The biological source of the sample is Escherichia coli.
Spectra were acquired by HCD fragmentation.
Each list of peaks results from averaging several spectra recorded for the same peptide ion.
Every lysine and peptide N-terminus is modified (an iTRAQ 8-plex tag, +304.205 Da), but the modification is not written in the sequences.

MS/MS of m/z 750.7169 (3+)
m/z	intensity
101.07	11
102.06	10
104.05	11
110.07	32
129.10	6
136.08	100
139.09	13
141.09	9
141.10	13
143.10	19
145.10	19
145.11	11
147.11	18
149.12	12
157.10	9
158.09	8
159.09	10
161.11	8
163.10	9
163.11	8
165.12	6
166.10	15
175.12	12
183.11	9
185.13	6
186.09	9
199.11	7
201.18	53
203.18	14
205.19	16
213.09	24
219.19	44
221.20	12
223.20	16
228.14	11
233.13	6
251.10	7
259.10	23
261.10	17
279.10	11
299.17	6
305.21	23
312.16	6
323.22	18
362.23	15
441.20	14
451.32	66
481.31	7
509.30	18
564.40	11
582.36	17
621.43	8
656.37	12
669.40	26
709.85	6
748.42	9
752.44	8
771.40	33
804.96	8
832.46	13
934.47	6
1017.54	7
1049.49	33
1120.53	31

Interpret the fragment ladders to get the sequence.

For precursor m/z 750.7169 and charge 3+: neutral mass 2249.129 Da.

y ions read from the C-terminal end; the starting point is water plus a proton (19.018):
y1 451.32: +432.30 = K(+304.21)
y2 582.36: +131.04 = M
y3 669.40: +87.04 = S
y4 832.46: +163.06 = Y
y6 1017.54: +185.08 = possibly A + N, or G + Q
Interval from the last y ion to the full peptide (MH+): 1232.60 = an open gap

b-ion series, N-terminus onward, starting at 1.007 (a proton):
b1 362.23: +361.22 = G with the terminal +304.21
b2 509.30: +147.07 = F
b3 656.37: +147.07 = F
b4 771.40: +115.03 = D
b5 934.47: +163.07 = Y
b6 1049.49: +115.02 = D
b7 1120.53: +71.04 = A

From b 1120.53, y 1017.54 and the neutral mass: 113.07 = L/I

These steps get as far as GFFDYDAL{185.08}YSMK, leaving the gaps open. I and L are not distinguished.

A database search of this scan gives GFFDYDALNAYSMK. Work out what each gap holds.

185.08 Da is NA, whose residues add up to 185.080.
Calculated mass 2249.129 Da; observed 2249.129 Da.

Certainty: very high, 99%
Fragment matches: imm M 104.05 | imm Y 136.08 | int ALN 299.17 | cleaved tag 305.21 | b1 362.23 | y1 451.32 | a2 481.31 | b2 509.30 | y2 582.36 | b3 656.37 | y3 669.40 | b4 771.40 | y4 832.46 | b5 934.47 | y6 1017.54 | b6 1049.49 | b7 1120.53